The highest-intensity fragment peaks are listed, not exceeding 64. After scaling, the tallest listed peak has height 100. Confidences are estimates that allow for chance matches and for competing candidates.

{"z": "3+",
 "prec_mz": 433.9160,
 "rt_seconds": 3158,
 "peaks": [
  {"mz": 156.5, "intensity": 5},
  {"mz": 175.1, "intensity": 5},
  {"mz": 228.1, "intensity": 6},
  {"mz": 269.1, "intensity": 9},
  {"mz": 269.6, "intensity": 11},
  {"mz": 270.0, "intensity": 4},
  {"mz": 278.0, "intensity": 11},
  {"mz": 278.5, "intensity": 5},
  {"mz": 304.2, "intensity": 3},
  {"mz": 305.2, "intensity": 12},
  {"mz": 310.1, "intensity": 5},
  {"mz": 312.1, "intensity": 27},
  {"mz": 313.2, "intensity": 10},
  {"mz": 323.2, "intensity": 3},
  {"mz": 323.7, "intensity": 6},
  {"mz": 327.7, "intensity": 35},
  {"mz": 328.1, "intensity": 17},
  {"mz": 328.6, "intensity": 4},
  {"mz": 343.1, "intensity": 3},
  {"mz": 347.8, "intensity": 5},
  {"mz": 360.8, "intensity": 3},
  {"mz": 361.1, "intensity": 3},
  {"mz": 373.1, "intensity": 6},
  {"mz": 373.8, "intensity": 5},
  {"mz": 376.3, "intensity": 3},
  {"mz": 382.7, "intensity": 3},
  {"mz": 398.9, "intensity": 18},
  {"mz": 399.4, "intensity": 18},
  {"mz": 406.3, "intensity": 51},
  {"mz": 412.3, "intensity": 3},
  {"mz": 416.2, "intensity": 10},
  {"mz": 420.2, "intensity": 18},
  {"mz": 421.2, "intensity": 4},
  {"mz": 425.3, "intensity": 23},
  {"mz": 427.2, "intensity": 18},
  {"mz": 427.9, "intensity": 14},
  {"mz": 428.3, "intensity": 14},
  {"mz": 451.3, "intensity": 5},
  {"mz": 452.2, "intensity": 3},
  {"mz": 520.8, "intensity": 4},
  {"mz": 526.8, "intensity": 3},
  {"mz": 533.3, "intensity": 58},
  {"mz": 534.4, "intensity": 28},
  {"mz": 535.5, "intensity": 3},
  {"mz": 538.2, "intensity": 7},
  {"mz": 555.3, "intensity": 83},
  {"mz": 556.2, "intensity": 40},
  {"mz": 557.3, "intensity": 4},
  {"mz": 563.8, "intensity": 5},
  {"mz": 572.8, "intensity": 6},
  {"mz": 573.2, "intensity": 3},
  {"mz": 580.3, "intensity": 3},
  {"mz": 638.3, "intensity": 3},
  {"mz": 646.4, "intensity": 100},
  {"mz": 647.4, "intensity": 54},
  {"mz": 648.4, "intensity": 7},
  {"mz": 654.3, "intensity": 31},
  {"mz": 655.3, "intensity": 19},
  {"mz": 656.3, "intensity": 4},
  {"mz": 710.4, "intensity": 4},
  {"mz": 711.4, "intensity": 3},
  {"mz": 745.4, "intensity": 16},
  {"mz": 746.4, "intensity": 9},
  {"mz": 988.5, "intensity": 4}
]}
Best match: (tmtpro)-DLLVQDHR, confident, 99%
Chemical formula: C50[13C]7H95N15[15N]2O17; Calculated monoisotopic mass: 1298.7267 Da; Intensity explained: 63%; Bonds covered: 7 of 7; Source protein: Isoleucine--tRNA ligase (ileS, A0A291Q6K4); Position in protein: 172-179; Protein's organism: Streptomyces formicae; Residues the ladder does not order: none
Fragment assignments:
y1 +R	175.1
y2 +H	312.1
y2(2+)	156.5
y3 +D	427.2
y4 +Q	555.3
y4(2+)	278.0
y5 +V	654.3
y5(2+)	327.7
b1 +(tmtpro)-D	420.2
b2 +L	533.3
b3 +L	646.4
b4 +V	745.4
b6 +QD	988.5
y4-NH3	538.2
y4-H2O(2+)	269.1
precursor-H2O(3+)	427.9
b1 isotope	421.2
b2 isotope	534.4
y4 isotope	556.2
b3 isotope	647.4
b4 isotope	746.4

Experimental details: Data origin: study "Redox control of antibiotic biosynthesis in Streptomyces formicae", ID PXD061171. Source organism: Streptomyces formicae. Recorded for this sample: material: whole-cell biomass; medium: SFM agar; time: 5 days growth. Protein cleavage by trypsin. Acquired on Orbitrap Eclipse with CID. Fragment masses are of low resolution, good to about 0.5 m/z.